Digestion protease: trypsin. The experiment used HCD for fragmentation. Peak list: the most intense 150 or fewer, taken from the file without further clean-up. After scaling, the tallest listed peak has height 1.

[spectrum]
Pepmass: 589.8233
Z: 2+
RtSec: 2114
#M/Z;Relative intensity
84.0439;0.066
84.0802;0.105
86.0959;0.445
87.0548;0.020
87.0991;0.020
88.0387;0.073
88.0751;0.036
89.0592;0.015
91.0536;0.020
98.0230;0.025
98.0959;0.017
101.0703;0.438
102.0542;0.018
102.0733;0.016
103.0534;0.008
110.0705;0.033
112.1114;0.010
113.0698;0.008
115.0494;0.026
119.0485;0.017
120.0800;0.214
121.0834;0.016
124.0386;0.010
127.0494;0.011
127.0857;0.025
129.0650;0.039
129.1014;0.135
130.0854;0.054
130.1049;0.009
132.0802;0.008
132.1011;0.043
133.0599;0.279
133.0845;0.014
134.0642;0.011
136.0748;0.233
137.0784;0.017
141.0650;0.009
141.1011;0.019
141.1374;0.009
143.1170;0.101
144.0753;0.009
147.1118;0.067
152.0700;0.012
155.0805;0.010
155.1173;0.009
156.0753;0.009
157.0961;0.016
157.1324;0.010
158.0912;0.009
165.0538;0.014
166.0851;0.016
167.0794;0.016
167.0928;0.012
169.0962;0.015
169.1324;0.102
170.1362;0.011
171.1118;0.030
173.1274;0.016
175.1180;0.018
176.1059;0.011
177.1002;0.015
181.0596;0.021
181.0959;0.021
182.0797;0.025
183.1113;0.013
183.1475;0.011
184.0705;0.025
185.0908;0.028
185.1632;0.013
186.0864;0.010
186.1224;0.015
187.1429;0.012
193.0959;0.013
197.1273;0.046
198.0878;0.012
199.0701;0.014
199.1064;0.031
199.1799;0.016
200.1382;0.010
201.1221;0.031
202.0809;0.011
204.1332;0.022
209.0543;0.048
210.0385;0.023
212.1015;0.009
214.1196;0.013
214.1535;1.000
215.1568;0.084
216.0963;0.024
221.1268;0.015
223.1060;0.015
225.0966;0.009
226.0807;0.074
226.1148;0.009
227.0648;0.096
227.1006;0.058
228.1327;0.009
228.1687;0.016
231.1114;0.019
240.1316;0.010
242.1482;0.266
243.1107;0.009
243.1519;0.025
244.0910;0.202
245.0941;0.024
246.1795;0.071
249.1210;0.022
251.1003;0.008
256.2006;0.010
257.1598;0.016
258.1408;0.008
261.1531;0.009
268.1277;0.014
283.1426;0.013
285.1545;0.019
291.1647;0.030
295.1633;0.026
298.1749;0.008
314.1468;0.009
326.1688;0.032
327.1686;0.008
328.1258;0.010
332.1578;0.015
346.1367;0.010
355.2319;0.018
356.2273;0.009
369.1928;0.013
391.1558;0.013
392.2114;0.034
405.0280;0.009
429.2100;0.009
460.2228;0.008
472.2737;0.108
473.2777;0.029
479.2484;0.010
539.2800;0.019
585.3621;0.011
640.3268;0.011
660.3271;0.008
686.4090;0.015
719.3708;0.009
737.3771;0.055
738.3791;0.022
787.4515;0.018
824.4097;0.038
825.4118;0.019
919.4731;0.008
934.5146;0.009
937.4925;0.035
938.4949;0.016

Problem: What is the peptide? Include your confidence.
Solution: (cam)-ALLSPTFTSGK (prob. 0.90)

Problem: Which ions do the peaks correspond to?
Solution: 214.15 a2, 86.10 imm(L/I), 101.07 a1, 242.15 b2, 120.08 imm(F), 129.10 y1-H2O, 84.08 imm(K-NH3), 215.16 a2 M+1, 147.11 y1, 737.38 y7, 130.09 y1-NH3, 129.07 b1, 824.41 y8, 937.49 y9, 392.21 y4, 199.11 int PT, 201.12 int LS, 291.16 y3, 171.11 int PT-CO, 185.09 int SP, 243.15 b2 M+1, 204.13 y2, 249.12 int TF, 738.38 y7 M+1, 181.10 int PT-H2O, 87.10 imm(L/I) M+1, 825.41 y8 M+1, 231.11 int TF-H2O, 539.28 y5, 355.23 b3, 167.08 int SP-H2O, 938.49 y9 M+1, 157.10 int SP-CO, 121.08 imm(F) M+1, 173.13 int LS-CO, 102.07 a1 M+1, 186.12 y2-H2O, 221.13 int TF-CO, 369.19 y7++, 183.11 int LS-H2O, 640.33 y6, 719.37 y7-H2O, 130.10 y1-H2O M+1, 298.17 int LSP

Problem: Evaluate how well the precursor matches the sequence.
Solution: The error is -1.9 ppm, given a calculated m/z of 589.8244.